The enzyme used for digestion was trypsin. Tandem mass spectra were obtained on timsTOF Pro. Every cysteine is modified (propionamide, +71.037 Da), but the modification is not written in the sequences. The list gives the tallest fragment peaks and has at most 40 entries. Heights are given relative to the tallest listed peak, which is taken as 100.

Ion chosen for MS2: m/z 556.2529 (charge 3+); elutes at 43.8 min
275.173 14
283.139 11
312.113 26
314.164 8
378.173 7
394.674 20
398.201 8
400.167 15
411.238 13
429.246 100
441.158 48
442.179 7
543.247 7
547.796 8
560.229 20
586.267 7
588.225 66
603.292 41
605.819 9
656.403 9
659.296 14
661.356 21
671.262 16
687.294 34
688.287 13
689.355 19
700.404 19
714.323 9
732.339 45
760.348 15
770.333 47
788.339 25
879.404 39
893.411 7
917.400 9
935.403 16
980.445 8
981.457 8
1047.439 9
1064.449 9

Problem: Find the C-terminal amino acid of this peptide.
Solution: K (lysine).

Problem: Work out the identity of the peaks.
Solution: {"275.173": "y3", "283.139": "internal PGAG", "312.113": "b2", "394.674": "b6(2+)", "400.167": "internal CPGA", "429.246": "y5", "441.158": "b3", "560.229": "a4", "586.267": "y6-NH3", "588.225": "b4", "603.292": "y6", "659.296": "a5", "687.294": "b5", "714.323": "y7-H2O", "732.339": "y7", "760.348": "a6", "770.333": "b6-H2O", "788.339": "b6", "879.404": "y8", "917.400": "b7-H2O", "935.403": "b7", "980.445": "y9", "981.457": "y9 isotope", "1064.449": "b8"}

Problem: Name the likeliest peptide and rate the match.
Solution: CHEFVTFECPGAGK
Assignment confidence: secure, 99%